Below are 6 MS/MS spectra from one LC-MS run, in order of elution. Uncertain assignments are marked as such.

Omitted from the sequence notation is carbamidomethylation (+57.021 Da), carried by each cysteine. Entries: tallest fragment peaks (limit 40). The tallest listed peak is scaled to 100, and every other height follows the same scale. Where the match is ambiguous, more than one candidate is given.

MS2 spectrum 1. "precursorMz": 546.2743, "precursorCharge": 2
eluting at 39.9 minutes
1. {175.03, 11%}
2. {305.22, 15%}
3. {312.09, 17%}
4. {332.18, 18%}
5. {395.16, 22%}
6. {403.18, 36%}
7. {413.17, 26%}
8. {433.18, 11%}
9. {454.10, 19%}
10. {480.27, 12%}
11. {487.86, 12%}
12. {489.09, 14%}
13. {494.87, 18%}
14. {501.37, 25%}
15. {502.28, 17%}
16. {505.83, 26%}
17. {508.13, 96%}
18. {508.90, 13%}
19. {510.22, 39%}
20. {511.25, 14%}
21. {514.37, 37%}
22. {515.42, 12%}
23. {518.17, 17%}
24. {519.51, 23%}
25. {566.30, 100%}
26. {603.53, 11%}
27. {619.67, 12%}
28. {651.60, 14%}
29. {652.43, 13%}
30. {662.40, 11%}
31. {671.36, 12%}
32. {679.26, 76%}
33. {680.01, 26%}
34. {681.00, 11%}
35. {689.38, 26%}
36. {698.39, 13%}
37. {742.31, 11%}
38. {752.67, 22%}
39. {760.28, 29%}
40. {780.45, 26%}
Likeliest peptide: [Formyl]-GPETLYAGQK
Certainty: 0.85
Modified residues: formylation on the N-terminus
Calculated mass: 1090.5295 Da
Backbone bonds with an ion: 5 of 9
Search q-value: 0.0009
What each peak is:
m/z 312.09: b3
m/z 332.18: y3
m/z 395.16: b4-H2O
m/z 403.18: y4
m/z 413.17: b4
m/z 508.13: b5-H2O
m/z 566.30: y5
m/z 671.36: b6-H2O
m/z 679.26: y6
m/z 689.38: b6
m/z 742.31: b7-H2O
m/z 760.28: b7
m/z 780.45: y7

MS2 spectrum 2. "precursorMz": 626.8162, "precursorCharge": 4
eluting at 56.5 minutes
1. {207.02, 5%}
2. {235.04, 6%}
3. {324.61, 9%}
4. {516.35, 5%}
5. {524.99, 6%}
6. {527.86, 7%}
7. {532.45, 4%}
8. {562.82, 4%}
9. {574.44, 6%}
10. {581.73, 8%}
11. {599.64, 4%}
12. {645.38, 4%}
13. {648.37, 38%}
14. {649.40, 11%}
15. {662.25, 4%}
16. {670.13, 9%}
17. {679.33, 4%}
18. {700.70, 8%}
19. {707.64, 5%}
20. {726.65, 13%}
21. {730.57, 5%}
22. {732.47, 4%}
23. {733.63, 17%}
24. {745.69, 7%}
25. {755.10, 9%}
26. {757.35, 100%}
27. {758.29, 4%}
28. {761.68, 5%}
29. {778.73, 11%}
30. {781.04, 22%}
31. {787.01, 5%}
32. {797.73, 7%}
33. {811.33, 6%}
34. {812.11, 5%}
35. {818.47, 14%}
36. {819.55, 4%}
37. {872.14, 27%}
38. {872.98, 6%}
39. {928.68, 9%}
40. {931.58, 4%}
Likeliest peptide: YAAVDGEDFKPHEILGIPSDTTK via the M+1 peak
Certainty: 0.99
Modified residues: none
Calculated mass: 2502.2278 Da
Backbone bonds with an ion: 8 of 22
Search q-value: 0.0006
What each peak is:
m/z 235.04: b2
m/z 324.61: y6++
m/z 648.37: y6
m/z 649.40: y6 isotope
m/z 730.57: b13++
m/z 733.63: y20+++
m/z 757.35: y21+++
m/z 778.73: b14-NH3++
m/z 781.04: y22+++
m/z 787.01: b14++
m/z 818.47: y8
m/z 819.55: y8 isotope
m/z 872.14: b16++
m/z 928.68: b17++
m/z 931.58: y9

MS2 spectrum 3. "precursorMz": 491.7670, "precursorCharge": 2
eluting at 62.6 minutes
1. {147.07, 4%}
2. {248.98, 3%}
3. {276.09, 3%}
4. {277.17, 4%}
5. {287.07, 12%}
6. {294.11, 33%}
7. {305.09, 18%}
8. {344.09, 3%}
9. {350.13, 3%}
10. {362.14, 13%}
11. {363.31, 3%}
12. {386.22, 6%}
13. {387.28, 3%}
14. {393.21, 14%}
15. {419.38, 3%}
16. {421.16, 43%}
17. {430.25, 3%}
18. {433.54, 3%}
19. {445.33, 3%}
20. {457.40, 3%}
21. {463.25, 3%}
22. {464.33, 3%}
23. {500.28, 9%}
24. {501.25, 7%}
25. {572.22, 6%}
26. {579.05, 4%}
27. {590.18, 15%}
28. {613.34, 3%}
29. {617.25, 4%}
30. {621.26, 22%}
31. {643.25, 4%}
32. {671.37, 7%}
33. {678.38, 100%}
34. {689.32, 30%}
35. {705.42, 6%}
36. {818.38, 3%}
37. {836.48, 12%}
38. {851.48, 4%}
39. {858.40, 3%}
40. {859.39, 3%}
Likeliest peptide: [Formyl]-IYGEVVFK
Certainty: 0.80
What each peak is:
m/z 147.07: y1
m/z 276.09: y2-H2O
m/z 287.07: b2-H2O
m/z 294.11: y2
m/z 305.09: b2
m/z 344.09: b3-H2O
m/z 362.14: b3
m/z 363.31: b3 isotope
m/z 393.21: y3
m/z 421.16: y7++
m/z 463.25: a4
m/z 572.22: b5-H2O
m/z 590.18: b5
m/z 621.26: y5
m/z 671.37: b6-H2O
m/z 678.38: y6
m/z 689.32: b6
m/z 818.38: b7-H2O
m/z 836.48: b7

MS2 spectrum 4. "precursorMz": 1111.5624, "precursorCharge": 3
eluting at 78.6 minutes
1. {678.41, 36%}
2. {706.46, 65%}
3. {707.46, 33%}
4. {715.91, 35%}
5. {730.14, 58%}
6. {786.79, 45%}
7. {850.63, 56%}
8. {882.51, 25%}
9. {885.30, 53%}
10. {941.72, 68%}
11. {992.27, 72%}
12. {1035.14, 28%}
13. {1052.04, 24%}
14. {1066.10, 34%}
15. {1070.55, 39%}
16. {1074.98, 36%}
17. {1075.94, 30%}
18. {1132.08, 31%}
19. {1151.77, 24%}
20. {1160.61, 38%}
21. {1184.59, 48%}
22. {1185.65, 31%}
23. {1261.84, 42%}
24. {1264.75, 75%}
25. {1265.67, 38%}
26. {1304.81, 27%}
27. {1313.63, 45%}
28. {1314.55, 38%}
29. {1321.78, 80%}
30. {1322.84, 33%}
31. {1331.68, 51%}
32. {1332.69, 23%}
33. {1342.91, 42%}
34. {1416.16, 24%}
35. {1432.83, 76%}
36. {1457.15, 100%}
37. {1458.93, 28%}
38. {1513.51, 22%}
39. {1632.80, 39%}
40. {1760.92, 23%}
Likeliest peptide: RYLSSVPSNFIGHLQSLTFNGMAYIDLCK via the M+1 peak
Certainty: 0.50
Close rivals: RYLSSVPSNFIGHLQ[Deamidated]SLTFNGMAYIDLCK (0.30); RYLSSVPSN[Deamidated]FIGHLQSLTFNGMAYIDLCK (0.10); RYLSSVPSNFIGHLQSLTFN[Deamidated]GMAYIDLCK (0.05)
What each peak is (top candidate):
m/z 706.46: b6
m/z 707.46: b6 isotope
m/z 730.14: b13++
m/z 786.79: b14++
m/z 850.63: b15++
m/z 882.51: y7
m/z 941.72: b17-H2O++
m/z 992.27: b18-H2O++
m/z 1070.55: y9
m/z 1074.98: b19++
m/z 1132.08: b20++
m/z 1151.77: b10 or b21-NH3++
m/z 1184.59: y10
m/z 1185.65: y10 isotope
m/z 1264.75: b11
m/z 1265.67: b11 isotope
m/z 1304.81: y23-H2O++ or b12-NH3
m/z 1313.63: y23++
m/z 1321.78: b12
m/z 1322.84: b12 isotope
m/z 1331.68: y11
m/z 1332.69: y11 isotope
m/z 1342.91: b24++
m/z 1432.83: y12
m/z 1457.15: b26++
m/z 1458.93: b13
m/z 1513.51: b27++
m/z 1632.80: y14
m/z 1760.92: y15

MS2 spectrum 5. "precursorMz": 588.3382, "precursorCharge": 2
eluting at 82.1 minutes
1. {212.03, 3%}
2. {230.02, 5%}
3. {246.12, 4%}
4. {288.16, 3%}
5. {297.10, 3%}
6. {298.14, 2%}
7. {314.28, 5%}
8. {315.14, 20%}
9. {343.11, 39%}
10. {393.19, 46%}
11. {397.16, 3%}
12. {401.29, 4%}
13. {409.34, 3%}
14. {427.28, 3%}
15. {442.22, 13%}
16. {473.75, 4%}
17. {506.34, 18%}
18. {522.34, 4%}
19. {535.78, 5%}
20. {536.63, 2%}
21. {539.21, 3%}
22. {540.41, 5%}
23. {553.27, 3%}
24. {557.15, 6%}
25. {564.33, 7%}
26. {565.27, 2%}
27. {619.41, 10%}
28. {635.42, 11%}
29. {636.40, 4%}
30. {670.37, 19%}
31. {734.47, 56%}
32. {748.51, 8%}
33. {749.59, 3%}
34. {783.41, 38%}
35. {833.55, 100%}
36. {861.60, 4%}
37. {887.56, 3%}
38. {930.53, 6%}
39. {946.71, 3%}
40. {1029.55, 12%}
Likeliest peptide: [Formyl]-SNIVDLLFVK
Certainty: 0.80
Close rivals: S[Formyl]NIVDLLFVK (0.10)
What each peak is (top candidate):
m/z 212.03: b2-H2O
m/z 230.02: b2
m/z 246.12: y2
m/z 315.14: a3
m/z 343.11: b3
m/z 393.19: y3
m/z 442.22: b4
m/z 473.75: y8++
m/z 506.34: y4
m/z 539.21: b5-H2O
m/z 557.15: b5
m/z 619.41: y5
m/z 670.37: b6
m/z 734.47: y6
m/z 783.41: b7
m/z 833.55: y7
m/z 930.53: b8
m/z 946.71: y8
m/z 1029.55: b9

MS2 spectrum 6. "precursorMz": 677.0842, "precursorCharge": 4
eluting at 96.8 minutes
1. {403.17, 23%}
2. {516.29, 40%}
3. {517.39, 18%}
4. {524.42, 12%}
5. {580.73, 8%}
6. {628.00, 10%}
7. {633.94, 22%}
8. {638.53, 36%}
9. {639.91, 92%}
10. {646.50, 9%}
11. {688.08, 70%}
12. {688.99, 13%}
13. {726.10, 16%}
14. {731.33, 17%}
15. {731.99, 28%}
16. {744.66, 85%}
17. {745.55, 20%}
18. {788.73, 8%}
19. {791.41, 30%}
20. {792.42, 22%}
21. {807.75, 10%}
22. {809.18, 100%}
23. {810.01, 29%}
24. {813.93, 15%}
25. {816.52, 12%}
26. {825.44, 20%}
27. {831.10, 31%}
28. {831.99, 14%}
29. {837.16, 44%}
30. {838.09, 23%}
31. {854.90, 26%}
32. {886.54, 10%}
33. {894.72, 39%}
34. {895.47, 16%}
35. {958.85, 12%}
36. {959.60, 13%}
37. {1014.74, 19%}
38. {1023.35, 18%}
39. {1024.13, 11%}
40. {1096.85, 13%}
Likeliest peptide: ENLDTSKEN[Deamidated]GAGQICELADTLNRR
Certainty: 0.25
Close rivals: ENLDTSKENGAGQICELADTLNRR via the M+1 peak (0.15)
What each peak is (top candidate):
m/z 516.29: y13+++
m/z 580.73: b11++
m/z 744.66: y12++
m/z 809.18: y14++
m/z 837.16: y15++
m/z 894.72: y16++
m/z 959.60: y17++

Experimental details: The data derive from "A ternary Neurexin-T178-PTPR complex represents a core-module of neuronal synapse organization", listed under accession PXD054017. Species in the dataset: Mus musculus and Rattus norvegicus. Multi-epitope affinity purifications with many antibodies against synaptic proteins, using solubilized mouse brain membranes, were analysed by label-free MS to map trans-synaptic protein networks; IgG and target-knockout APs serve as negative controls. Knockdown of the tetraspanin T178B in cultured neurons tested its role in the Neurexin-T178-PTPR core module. Conditions of this sample: material: brain membrane fraction; treatment: affinity purification with anti-NRX1-3; method: Orbitrap Elite, CID top10. Protein cleavage by trypsin. Fragment ions were generated by CID. Low-resolution MS/MS; allow 0.5 m/z on fragment masses.